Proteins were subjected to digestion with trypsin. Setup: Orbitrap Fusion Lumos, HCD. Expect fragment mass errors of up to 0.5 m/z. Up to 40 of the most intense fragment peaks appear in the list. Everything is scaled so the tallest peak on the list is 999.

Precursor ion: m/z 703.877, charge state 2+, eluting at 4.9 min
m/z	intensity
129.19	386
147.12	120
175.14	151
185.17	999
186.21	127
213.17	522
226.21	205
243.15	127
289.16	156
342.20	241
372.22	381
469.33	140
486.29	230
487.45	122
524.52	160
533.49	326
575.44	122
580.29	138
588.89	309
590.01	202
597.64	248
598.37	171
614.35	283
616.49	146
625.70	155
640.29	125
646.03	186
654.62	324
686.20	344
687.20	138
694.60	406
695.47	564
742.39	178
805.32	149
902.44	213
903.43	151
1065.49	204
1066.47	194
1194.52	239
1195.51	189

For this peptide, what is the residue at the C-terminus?
That is lysine (K).

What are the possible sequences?
1) VIEYC(cam)KKNPQK, probability 99%

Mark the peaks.
147.12: y1, 372.22: y3, 486.29: y4, 614.35: y5, 742.39: y6, 902.44: y7, 1065.49: y8, 533.49: y8(2+), 1194.52: y9, 654.62: y10(2+), 213.17: b2, 342.20: b3, 129.19: y1-H2O, 588.89: y9-H2O(2+), 185.17: a2, 694.60: parent-H2O(2+), 1195.51: y9+i